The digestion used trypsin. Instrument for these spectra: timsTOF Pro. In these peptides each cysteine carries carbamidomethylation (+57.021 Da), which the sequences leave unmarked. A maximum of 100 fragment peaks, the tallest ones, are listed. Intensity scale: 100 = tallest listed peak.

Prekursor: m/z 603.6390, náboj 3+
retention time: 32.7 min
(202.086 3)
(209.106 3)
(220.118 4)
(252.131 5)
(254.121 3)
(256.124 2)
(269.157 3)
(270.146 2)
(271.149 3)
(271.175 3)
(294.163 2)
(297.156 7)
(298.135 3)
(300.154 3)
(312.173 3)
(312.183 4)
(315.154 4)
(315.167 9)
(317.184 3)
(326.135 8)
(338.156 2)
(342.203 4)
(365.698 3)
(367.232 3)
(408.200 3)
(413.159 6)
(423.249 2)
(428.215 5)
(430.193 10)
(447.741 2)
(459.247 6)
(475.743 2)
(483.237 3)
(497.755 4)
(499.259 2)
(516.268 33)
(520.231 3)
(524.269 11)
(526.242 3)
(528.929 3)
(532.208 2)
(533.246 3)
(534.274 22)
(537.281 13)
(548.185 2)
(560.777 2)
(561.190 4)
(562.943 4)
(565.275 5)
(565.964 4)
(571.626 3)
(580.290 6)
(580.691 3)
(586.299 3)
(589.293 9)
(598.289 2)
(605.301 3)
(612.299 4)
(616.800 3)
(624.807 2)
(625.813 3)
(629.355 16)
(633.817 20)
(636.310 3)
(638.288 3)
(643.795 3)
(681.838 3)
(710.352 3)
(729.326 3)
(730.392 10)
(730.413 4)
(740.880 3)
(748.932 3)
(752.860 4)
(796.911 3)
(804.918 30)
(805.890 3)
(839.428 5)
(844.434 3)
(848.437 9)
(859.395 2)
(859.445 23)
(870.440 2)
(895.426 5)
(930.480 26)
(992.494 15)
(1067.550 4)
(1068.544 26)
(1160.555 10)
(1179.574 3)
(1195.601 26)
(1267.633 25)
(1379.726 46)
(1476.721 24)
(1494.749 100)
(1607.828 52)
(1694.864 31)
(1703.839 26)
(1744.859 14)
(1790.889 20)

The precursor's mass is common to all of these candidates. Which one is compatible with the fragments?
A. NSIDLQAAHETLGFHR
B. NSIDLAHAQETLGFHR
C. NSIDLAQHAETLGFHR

It is C, NSIDLAQHAETLGFHR.

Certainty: 99%
Assignments: y2 312.183 | y3 459.247 | y4 516.268 | y5 629.355 | y6 730.392 | y6(2+) 365.698 | y7 859.445 | y8 930.480 | y9 1067.550 | y9(2+) 534.274 | y10 1195.601 | y11(2+) 633.817 | y12 1379.726 | y13 1494.749 | y14 1607.828 | y15 1694.864 | b2 202.086 | b3 315.167 | b4 430.193 | b9(2+) 475.743 | y10-H2O(2+) 589.293 | y11-H2O(2+) 624.807 | y12-NH3(2+) 681.838 | y13-H2O 1476.721 | y15-NH3(2+) 839.428 | b3-H2O 297.156 | b3-NH3 298.135 | b4-NH3 413.159 | b5-NH3 526.242 | DLA internal 300.154 | IDL internal 342.203 | AQHA internal 408.200 | DLAQ internal 428.215